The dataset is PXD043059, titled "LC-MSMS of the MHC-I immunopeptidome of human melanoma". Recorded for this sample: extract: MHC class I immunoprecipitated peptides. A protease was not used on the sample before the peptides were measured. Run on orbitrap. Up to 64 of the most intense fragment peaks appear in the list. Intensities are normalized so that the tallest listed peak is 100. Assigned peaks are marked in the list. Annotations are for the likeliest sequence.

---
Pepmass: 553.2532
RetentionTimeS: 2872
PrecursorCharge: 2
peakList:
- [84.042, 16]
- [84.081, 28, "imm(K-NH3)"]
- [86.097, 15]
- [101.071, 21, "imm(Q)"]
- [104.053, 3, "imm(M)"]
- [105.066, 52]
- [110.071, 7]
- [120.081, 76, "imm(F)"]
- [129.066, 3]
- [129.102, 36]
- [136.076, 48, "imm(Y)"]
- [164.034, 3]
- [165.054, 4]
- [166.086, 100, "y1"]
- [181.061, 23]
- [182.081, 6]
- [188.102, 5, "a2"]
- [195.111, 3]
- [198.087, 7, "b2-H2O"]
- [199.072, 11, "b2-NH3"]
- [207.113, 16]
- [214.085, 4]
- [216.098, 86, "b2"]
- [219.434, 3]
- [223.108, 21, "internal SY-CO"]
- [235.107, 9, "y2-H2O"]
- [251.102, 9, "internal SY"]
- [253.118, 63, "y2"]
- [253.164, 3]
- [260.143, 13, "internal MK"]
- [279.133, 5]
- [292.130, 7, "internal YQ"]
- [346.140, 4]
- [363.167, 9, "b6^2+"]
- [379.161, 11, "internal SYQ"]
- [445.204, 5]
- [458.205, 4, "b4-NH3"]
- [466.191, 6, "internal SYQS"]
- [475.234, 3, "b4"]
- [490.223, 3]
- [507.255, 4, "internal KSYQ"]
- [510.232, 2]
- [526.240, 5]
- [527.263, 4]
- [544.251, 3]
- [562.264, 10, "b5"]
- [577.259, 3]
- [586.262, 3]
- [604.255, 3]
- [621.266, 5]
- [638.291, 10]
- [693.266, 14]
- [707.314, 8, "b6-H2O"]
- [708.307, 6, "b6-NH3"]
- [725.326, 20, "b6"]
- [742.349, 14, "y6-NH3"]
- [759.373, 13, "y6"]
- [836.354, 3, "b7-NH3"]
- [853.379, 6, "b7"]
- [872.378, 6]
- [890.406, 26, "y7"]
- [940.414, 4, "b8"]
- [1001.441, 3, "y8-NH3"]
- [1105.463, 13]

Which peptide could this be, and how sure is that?
SQMKSYQSF
Conf.: near certain
Not ruled out: none found

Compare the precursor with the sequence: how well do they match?
A theoretical m/z of 553.2528 puts the error at +0.8 ppm.

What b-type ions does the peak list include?
b2, b4, b5, b6, b7 and b8.